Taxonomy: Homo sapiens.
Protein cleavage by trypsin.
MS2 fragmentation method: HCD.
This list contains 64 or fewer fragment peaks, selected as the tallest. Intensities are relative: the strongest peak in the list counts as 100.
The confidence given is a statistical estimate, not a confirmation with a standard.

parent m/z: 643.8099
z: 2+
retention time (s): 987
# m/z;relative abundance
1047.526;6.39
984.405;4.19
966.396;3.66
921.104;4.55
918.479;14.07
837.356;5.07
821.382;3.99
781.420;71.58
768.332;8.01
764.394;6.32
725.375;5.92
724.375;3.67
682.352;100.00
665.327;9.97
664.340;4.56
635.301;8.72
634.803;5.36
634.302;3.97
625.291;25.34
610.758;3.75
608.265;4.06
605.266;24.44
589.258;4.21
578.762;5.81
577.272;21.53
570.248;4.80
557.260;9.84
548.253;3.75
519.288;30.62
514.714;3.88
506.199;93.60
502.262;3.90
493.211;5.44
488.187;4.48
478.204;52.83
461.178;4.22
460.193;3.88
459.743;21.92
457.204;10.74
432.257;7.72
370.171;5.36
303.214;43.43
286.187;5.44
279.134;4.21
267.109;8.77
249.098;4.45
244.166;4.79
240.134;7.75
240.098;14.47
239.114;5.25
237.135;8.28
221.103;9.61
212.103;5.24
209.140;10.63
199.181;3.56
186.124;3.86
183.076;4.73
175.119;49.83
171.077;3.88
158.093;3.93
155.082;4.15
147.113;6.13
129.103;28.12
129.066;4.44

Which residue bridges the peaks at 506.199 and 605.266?
Delta = 99.067; match: valine (V) (residue mass 99.068).

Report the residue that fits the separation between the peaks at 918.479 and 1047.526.
The step is 129.047; glutamate (E) has residue mass 129.043 and matches it.

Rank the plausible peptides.
[Gln->pyro-Glu]-QQEHVYSEKR
Posterior probability: 0.99

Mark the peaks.
158.09 -> y1-NH3, 175.12 -> y1, 209.14 -> int. HV-CO, 212.10 -> a2, 237.14 -> int. HV, 239.11 -> int. EH-CO, 240.10 -> b2, 249.10 -> int. EH-H2O, 267.11 -> int. EH, 286.19 -> y2-NH3, 303.21 -> y2, 432.26 -> y3, 459.74 -> y7^2, 478.20 -> a4, 488.19 -> b4-H2O, 502.26 -> y4-NH3, 506.20 -> b4, 519.29 -> y4, 577.27 -> a5, 605.27 -> b5, 634.80 -> prec-H2O^2, 635.30 -> prec-NH3^2, 664.34 -> y5-H2O, 665.33 -> y5-NH3, 682.35 -> y5, 764.39 -> y6-NH3, 768.33 -> b6, 781.42 -> y6, 837.36 -> b7-H2O, 918.48 -> y7, 966.40 -> b8-H2O, 984.41 -> b8, 1047.53 -> y8

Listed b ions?
b2, b4, b5, b6 and b8.

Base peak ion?
The ion at m/z 682.352 is y5, corresponding to the last 5 residues (YSEKR), charge 1+.

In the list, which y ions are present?
y1, y2, y3, y4, y5, y6, y7 and y8.

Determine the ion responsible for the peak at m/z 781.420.
At m/z 781.420: y6, corresponding to the last 6 residues (VYSEKR), charge 1+.